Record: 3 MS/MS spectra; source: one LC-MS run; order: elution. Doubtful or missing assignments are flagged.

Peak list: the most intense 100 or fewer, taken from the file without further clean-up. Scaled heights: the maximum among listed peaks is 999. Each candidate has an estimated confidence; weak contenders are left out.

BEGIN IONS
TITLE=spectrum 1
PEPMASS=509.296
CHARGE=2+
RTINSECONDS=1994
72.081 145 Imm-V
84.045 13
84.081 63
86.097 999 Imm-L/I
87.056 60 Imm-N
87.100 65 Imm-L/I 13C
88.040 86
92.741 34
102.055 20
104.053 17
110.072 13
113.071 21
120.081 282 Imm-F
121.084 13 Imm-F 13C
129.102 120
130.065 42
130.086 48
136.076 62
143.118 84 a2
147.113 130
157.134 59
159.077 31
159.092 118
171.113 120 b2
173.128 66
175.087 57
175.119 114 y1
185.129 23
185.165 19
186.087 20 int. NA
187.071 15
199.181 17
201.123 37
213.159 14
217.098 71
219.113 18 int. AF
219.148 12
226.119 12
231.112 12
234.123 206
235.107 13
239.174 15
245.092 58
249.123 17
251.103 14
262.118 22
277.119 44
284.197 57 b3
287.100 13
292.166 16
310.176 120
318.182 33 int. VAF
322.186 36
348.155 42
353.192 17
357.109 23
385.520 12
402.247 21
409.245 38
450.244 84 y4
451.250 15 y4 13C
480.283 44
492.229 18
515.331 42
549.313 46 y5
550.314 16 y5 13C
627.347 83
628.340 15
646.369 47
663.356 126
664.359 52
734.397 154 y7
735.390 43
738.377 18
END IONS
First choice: GLINAVAFGR
Estimated probability: 45%

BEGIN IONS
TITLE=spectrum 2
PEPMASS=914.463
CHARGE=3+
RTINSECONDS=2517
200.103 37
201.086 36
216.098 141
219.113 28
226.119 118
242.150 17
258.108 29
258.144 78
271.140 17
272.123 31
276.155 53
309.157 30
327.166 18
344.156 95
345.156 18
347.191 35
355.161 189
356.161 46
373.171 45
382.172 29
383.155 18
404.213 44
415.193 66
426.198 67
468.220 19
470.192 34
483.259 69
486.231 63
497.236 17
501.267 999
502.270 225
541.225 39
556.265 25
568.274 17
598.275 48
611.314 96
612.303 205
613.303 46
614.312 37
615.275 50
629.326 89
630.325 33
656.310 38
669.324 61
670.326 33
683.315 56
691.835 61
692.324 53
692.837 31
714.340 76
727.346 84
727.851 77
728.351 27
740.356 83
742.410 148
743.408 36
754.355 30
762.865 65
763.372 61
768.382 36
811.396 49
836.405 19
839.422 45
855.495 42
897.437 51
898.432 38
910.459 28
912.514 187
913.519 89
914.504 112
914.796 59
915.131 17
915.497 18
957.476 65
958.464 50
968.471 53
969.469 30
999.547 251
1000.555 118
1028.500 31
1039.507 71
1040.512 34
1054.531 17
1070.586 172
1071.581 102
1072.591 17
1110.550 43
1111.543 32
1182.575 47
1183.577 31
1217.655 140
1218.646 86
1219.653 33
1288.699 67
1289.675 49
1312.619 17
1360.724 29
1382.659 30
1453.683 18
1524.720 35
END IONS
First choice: unassigned

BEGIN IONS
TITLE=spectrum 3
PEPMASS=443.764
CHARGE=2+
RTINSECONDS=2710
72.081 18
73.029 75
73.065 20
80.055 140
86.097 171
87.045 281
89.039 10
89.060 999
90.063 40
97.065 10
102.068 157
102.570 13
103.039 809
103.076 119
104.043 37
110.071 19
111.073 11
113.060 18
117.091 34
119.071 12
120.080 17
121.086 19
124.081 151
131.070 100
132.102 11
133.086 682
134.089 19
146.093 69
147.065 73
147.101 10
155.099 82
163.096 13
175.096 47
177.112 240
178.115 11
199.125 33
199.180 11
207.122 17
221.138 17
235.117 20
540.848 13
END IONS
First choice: no reliable match

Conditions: organism=Salmonella enterica subsp. enterica serovar Cerro. Experimental condition: strain: Cerro 87; material: cell lysate pull-down; medium: LB; treatment: PT-modified DNA probe B12 pull-down. Proteolytic enzyme: trypsin. Mass spectrometer used: Q Exactive.